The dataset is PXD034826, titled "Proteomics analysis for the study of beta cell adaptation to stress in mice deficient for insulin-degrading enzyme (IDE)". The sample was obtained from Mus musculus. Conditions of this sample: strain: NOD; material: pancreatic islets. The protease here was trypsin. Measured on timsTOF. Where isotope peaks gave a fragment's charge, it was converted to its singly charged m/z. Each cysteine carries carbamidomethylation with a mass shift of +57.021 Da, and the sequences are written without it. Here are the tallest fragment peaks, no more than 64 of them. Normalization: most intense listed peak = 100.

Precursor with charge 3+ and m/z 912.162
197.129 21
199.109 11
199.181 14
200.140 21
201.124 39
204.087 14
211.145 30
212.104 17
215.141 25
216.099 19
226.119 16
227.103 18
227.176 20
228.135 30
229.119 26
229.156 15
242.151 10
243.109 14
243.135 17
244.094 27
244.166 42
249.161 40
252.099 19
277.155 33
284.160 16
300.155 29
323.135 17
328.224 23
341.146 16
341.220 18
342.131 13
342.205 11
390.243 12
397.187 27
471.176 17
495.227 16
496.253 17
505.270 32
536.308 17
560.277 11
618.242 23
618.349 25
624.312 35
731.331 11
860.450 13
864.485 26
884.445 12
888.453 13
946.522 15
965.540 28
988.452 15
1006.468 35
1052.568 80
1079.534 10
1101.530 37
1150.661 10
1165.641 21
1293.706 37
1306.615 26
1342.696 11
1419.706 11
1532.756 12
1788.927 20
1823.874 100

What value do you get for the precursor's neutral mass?
By the relation M = (m/z − 1.00728) × 3, M is 2733.464 Da.

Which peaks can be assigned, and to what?
internal-GSA (216.099); a2+ (249.161); b2+ (277.155); internal-VQI (341.220); internal-LLD (342.205); b3+ (390.243); internal-PGNQV (496.253); b4+ (505.270); y4+ (536.308); b5+ (618.349); internal-PGNQVQ (624.312); y8+ (864.485); b8+ (946.522); y9+ (965.540); y10+ (1052.568); y11+ (1165.641); y12+ (1293.706); b12+ (1342.696); y17+ (1788.927)

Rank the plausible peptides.
#1 YLLDLLSQPGNQVQISTGSALFIEK 99%

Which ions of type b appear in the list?
b2, b3, b4, b5, b8 and b12.

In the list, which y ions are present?
y4, y8, y9, y10, y11, y12 and y17.

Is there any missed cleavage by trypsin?
Zero.

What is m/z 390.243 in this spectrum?
The ion b3+ gives the peak at m/z 390.243; it corresponds to the first 3 residues (YLL), charge 1+.